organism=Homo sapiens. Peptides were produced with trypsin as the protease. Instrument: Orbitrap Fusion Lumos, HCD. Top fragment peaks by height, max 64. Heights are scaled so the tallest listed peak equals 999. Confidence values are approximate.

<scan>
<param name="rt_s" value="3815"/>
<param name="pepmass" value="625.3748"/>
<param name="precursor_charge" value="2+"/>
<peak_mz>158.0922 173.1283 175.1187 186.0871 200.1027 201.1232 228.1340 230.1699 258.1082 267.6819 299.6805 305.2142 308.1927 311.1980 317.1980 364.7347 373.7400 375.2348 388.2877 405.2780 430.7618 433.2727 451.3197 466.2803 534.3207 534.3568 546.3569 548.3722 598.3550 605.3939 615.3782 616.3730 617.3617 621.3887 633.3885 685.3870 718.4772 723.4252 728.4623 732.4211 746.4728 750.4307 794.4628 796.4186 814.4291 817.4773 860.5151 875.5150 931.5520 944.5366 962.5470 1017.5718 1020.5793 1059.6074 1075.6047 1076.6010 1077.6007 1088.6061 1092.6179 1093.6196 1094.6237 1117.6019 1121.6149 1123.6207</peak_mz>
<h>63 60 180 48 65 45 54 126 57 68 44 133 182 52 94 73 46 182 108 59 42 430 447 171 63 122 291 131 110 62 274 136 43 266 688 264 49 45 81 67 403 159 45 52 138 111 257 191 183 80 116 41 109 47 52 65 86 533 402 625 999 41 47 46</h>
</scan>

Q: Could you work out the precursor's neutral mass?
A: Using (m/z − 1.00728) × 2, the mass is 1248.735 Da.

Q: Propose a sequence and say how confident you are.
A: (+304.21)-QTVLESIR [0.99]

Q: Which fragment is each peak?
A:
  158.09 y1-NH3
  175.12 y1
  305.21 intact tag
  375.23 y3
  405.28 a1
  433.27 b1
  534.32 b2
  605.39 a3
  615.38 b3-H2O
  616.37 parent-H2O^2
  617.36 y5
  633.39 b3
  718.48 a4
  728.46 b4-H2O
  746.47 b4
  817.48 y7
  875.52 b5
  944.54 b6-H2O
  962.55 b6

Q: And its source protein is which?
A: ATPase family AAA domain-containing protein 3A (ATAD3A, Q9NVI7), residues 220 to 227 (not unique: other genes encoding it, 1).